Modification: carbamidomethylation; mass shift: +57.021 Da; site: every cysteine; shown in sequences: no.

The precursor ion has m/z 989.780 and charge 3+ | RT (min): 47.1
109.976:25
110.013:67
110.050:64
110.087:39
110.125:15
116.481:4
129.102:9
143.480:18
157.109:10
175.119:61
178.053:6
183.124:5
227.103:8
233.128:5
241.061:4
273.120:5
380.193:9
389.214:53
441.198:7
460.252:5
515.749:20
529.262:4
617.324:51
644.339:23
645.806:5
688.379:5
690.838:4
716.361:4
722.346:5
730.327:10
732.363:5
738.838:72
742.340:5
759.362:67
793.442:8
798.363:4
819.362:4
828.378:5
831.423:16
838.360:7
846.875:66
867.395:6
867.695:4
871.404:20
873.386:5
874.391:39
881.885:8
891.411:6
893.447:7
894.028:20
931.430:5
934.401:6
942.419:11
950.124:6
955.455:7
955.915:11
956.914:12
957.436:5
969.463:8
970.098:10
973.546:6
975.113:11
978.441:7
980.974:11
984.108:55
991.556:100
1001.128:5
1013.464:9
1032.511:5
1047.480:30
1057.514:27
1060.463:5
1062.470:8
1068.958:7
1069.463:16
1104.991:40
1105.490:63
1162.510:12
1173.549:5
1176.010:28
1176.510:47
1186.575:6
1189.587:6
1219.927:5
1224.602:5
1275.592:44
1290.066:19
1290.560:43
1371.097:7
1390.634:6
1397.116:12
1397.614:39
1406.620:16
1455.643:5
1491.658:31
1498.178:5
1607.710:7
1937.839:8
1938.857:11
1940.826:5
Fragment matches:
| m/z | ion |
|---|---|
| 175.119 | y1 |
| 389.214 | y3 |
| 617.324 | y5 |
| 732.363 | y6 |
| 831.423 | y7 |
| 1057.514 | y9 |
| 529.262 | y9^2 |
| 1275.592 | y11 |
| 1390.634 | y12 |
| 1491.658 | y13 |
| 1937.839 | y17 |
| 1047.480 | y18^2 |
| 1104.991 | y19^2 |
| 1162.510 | y20^2 |
| 644.339 | b6 |
| 759.362 | b7 |
| 380.193 | b7^2 |
| 874.391 | b8 |
| 515.749 | b9^2 |
| 645.806 | b11^2 |
| 738.838 | b13^2 |
| 846.875 | b15^2 |
| 955.915 | b17^2 |
| 1068.958 | b19^2 |
| 1176.010 | b21^2 |
| 1290.066 | b23^2 |
| 1397.116 | b25^2 |
| 157.109 | y1-H2O |
| 273.120 | y2-NH3 |
| 1397.614 | y25-NH3^2 |
| 742.340 | b7-NH3 |
| 1013.464 | b9-NH3 |
| 730.327 | b13-NH3^2 |
| 838.360 | b15-NH3^2 |
| 881.885 | b16-NH3^2 |
| 1060.463 | b19-NH3^2 |
| 984.108 | parent-NH3^3 |
| 227.103 | int. PE |
| 441.198 | int. PEVD |
| 1069.463 | b19^2 iso1 |
| 1105.490 | y19^2 iso1 |
| 1176.510 | b21^2 iso1 |
| 1290.560 | b23^2 iso1 |
| 1938.857 | y17 iso1 |
Proposed peptide: RALTSDDDRPYADTDSMPEVDLDVDR
ID confidence: 0.99
Other possibilities: n/a
PTMs: none
Chemical formula: C121H191N35O50S
Theoretical neutral mass: 2966.3200 Da
Intensity explained: 62%
Cleavages seen: 14 of 25
Protein match: Chromosome condensation protein dpy-27 (dpy-27, P48996)
Protein positions: 7-32
Observed mass: 2966.318 Da
Stretches of unproven order: R1-D6, P10-Y11, A12-D13, S16-M17, P18-E19, L22-D23, V24-D25

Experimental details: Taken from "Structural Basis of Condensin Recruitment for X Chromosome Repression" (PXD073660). The sample derives from Caenorhabditis elegans. Recorded for this sample: treatment: BS3 cross-linking; dose: 0.5 mM BS3; extract: in-gel trypsin digest of cross-linked bands. The protease here was trypsin. Tandem mass spectra were obtained on Orbitrap Ascend.